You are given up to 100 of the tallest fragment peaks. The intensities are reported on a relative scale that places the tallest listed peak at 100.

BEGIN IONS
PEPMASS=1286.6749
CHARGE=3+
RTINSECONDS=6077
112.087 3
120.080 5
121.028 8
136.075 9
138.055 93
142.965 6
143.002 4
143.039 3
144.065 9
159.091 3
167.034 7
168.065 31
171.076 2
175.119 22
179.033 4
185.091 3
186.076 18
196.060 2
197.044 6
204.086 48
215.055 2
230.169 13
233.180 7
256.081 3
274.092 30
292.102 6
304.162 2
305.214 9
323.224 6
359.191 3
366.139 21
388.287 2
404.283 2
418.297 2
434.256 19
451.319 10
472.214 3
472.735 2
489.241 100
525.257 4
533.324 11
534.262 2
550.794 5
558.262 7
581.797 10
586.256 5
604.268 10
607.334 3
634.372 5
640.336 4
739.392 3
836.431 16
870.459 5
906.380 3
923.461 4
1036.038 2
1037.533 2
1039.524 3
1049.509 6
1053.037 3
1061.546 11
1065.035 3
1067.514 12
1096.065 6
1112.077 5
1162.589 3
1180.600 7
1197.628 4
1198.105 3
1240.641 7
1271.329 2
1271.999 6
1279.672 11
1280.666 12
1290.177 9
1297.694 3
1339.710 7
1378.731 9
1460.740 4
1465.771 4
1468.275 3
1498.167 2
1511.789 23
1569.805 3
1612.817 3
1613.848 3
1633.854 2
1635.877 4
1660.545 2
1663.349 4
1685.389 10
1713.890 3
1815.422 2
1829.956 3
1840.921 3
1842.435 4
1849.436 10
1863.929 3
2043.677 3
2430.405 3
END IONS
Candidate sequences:
#1 [TMTpro]-EVTSDSGSIVVSGLTPGVEYVYTIQVLRDGQER (high)
Molecular formula: C162[13C]7H274N42[15N]2O58
Monoisotopic mass: 3857.0019 Da
Mass error: +0.2 ppm
Intensity explained: 47%
Cleavages seen: 21 of 32
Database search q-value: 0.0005
Protein: Fibronectin (FN1, P02751)
Residues: 1130-1162
Neutral mass: 3857.003 Da
Residues the ladder does not order: S4-D5, G7-S8, G13-L14, P16-E19, Y20-V21, Y22-T23, Q25-R28
Peaks accounted for: immonium R-NH3 112.087, immonium Y 136.075, y1 175.119, y2 304.162, tag ion 305.214, internal SGLT 359.191, b1 434.256, y4-NH3 472.214, y4 489.241, b2 533.324, y9^2 550.794, y5-H2O 586.256, y5 604.268, y10^2 607.334, b3 634.372, y12^2 739.392, b5 836.431, y14^2 870.459, b6 923.461, a8 1039.524, b8-H2O 1049.509, y18-NH3^2 1053.037, y18^2 1061.546, b8 1067.514, y19^2 1112.077, b9-H2O 1162.589, b9 1180.600, y22^2 1240.641, b10 1279.672, parent-H2O^3 1280.666, y23^2 1290.177, y11-NH3 1297.694, y24^2 1339.710, b11 1378.731, y12-NH3 1460.740, b12 1465.771, y27^2 1468.275, y28^2 1511.789, y30^2 1612.817, b14 1635.877, y31^2 1663.349, b29^2 1685.389, b30^2 1713.890, b32^2 1842.435

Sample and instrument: This one is from Homo sapiens. The peptides come from proteins digested with trypsin. For these measurements the instrument was Orbitrap Exploris 480 and fragmentation was done by HCD.